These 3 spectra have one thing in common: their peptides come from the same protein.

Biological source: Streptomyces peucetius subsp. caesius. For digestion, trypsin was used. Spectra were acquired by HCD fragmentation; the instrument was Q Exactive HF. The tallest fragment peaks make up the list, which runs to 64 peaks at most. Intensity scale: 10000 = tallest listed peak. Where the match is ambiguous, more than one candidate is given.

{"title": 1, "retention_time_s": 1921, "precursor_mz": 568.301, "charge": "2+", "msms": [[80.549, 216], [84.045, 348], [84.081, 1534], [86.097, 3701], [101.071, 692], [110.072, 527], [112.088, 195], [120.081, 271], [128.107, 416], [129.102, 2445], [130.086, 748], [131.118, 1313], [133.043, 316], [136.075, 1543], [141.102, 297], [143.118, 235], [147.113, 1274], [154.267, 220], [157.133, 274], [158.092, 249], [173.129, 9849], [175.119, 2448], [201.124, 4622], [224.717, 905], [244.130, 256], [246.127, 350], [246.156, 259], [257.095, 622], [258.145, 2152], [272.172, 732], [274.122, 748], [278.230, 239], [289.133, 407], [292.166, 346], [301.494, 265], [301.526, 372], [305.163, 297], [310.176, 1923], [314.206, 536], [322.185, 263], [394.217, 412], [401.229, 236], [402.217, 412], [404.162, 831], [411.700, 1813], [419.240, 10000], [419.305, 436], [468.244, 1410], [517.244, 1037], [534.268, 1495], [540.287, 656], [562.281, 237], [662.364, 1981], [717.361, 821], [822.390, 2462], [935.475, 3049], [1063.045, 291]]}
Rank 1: TVLC(+57.02)KDPFR
Confidence: 0.99
Labelled peaks: 175.12 is y1 +R; 322.19 is y2 +F; 419.24 is y3 +P; 534.27 is y4 +D; 662.36 is y5 +K; 822.39 is y6 +C(+57.02); 411.70 is y6^2+; 935.48 is y7 +L; 468.24 is y7^2+; 201.12 is b2 +TV; 314.21 is b3 +L; 717.36 is b6 +C(+57.02)KD; 158.09 is y1-17; 305.16 is y2-17; 401.23 is y3-18; 402.22 is y3-17; 517.24 is y4-17; 173.13 is a2; 244.13 is internal KD; 246.13 is internal LC(+57.02)-28; 274.12 is internal LC(+57.02); 289.13 is internal C(+57.02)K; 404.16 is internal C(+57.02)KD; 84.08 is imm(K-17); 86.10 is imm(L/I); 112.09 is imm(R-17); 120.08 is imm(F); 133.04 is imm(C(cam))

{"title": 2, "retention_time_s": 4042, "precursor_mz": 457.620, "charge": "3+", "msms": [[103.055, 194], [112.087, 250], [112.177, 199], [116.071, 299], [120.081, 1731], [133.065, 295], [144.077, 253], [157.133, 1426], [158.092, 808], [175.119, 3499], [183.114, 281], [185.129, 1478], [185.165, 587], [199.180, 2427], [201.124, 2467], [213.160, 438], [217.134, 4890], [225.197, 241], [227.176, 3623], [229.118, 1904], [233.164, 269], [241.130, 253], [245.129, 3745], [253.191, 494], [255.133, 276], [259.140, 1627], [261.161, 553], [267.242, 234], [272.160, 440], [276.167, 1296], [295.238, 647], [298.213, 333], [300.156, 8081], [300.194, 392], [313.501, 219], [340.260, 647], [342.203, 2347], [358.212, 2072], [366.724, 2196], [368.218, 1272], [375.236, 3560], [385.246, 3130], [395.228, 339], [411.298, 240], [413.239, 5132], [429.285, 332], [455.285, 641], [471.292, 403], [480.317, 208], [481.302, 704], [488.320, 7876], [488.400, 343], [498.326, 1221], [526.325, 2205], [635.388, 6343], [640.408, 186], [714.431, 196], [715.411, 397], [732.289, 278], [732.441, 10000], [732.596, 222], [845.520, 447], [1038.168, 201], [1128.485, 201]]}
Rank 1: LADILIPFLVTR
Confidence: 0.99
Labelled peaks: 175.12 is y1 +R; 276.17 is y2 +T; 375.24 is y3 +V; 488.32 is y4 +L; 635.39 is y5 +F; 732.44 is y6 +P; 366.72 is y6^2+; 845.52 is y7 +I; 185.13 is b2 +LA; 300.16 is b3 +D; 413.24 is b4 +I; 526.33 is b5 +L; 158.09 is y1-17; 259.14 is y2-17; 358.21 is y3-17; 471.29 is y4-17; 714.43 is y6-18; 715.41 is y6-17; 395.23 is b4-18; 157.13 is a2; 272.16 is a3; 385.25 is a4; 498.33 is a5; 183.11 is internal VT-18; 185.17 is internal LV-28; 199.18 is internal IL-28; 201.12 is internal VT; 213.16 is internal LV; 217.13 is internal PF-28; 227.18 is internal IL; 229.12 is internal DI; 233.16 is internal FL-28; 245.13 is internal PF; 261.16 is internal FL; 340.26 is internal ILI; 342.20 is internal DIL; 455.29 is internal DILI; 112.09 is imm(R-17); 120.08 is imm(F)

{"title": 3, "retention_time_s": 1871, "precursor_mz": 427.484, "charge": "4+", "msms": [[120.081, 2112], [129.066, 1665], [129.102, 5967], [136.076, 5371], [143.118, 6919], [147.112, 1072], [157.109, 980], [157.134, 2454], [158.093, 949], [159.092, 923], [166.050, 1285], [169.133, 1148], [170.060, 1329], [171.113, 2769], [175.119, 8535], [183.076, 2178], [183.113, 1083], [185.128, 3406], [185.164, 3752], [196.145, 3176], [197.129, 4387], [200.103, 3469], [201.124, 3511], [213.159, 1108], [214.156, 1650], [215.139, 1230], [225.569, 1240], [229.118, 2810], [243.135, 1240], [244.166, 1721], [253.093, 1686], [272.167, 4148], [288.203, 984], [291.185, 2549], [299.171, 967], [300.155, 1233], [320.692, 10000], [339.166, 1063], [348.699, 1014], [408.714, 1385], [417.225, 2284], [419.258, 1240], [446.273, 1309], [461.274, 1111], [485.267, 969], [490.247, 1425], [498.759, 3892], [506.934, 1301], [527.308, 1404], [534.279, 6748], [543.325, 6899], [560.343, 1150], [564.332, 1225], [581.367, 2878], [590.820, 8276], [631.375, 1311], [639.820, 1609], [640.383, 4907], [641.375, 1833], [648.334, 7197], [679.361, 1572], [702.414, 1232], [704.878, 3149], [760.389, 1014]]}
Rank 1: VAQIDLAYHDIHRR
Confidence: 0.99
Labelled peaks: 175.12 is y1 +R; 581.37 is y4 +IHR; 291.19 is y4^2+; 348.70 is y5^2+ +D; 417.23 is y6^2+ +H; 498.76 is y7^2+ +Y; 534.28 is y8^2+ +A; 590.82 is y9^2+ +L; 648.33 is y10^2+ +D; 704.88 is y11^2+ +I; 171.11 is b2 +VA; 299.17 is b3 +Q; 157.11 is y1-18; 158.09 is y1-17; 564.33 is y4-17; 679.36 is y5-17; 408.71 is y6-17^2+; 490.25 is y7-17^2+; 639.82 is y10-17^2+; 760.39 is y12-17^2+; 143.12 is a2; 157.13 is internal LA-28; 185.13 is internal LA; 200.10 is internal AQ; 201.12 is internal ID-28; 229.12 is internal ID; 253.09 is internal HD; 300.16 is internal DLA; 136.08 is imm(Y)

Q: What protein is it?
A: Pup--protein ligase (pafA, A0ABY6I4L8).

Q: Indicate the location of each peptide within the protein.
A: LADILIPFLVTR (137-148), VAQIDLAYHDIHRR (351-364), TVLCKDPFR (432-440).

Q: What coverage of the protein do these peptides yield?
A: 8% of the sequence (35 out of 453 residues).